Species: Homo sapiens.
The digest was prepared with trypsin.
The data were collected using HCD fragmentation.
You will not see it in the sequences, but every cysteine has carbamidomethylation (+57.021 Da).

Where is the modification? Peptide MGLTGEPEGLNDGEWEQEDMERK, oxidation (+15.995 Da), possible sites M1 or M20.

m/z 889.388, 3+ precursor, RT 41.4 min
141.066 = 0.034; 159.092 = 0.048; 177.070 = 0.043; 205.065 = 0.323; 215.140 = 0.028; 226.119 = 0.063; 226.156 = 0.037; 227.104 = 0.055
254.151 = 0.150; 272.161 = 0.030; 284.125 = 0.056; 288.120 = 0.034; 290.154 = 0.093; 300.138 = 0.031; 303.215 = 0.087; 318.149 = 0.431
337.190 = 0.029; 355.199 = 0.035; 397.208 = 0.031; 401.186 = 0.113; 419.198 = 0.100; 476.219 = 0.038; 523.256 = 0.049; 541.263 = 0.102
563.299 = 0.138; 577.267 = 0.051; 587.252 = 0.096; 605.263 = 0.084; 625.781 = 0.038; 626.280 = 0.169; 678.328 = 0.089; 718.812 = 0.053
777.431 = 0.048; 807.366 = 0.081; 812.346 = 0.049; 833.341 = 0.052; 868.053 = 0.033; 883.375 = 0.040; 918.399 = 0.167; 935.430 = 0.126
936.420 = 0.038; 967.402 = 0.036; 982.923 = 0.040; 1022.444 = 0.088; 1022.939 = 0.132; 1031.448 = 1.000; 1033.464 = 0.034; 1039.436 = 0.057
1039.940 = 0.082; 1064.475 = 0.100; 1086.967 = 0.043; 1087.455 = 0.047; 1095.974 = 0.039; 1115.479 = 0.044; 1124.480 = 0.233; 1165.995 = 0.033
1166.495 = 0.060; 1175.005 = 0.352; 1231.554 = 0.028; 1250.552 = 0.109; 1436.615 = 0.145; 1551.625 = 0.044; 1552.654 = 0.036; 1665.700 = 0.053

The site of modification is M1; the peptide is M(+15.99)GLTGEPEGLNDGEWEQEDMERK. Putting the modification on M1 matches b3 at 318.149, y17^2+ at 1031.448 and y20^2+ at 1175.005; putting it on M20 does not.

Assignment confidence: very high
Fragment matches:
  141.066 b2-64
  159.092 Imm-W
  177.070 a2
  205.065 b2
  215.140 internal-LT
  227.104 internal-EP
  254.151 b3-64
  272.161 internal-GLT
  284.125 internal-GEP
  288.120 internal-TGE
  290.154 a3
  300.138 b3-18
  303.215 y2
  318.149 b3
  355.199 b4-64
  397.208 internal-PEGL
  401.186 b4-18
  419.198 b4
  476.219 b5
  541.263 b6-64
  563.299 y4
  577.267 a6
  587.252 b6-18
  605.263 b6
  625.781 y9^2+
  626.280 internal-PEGLND
  678.328 y5
  718.812 y11^2+
  807.366 y6
  833.341 y13^2+
  868.053 parent-64^3+
  883.375 parent-18^3+
  918.399 y15^2+
  935.430 y7
  982.923 y16^2+
  1022.444 y17-18^2+
  1022.939 y17-17^2+
  1031.448 y17^2+
  1064.475 y8
  1086.967 y18-18^2+
  1087.455 y18-17^2+
  1095.974 y18^2+
  1115.479 y19-18^2+
  1124.480 y19^2+
  1165.995 y20-18^2+
  1166.495 y20-17^2+
  1175.005 y20^2+
  1231.554 y21^2+
  1250.552 y9
  1436.615 y11
  1665.700 y13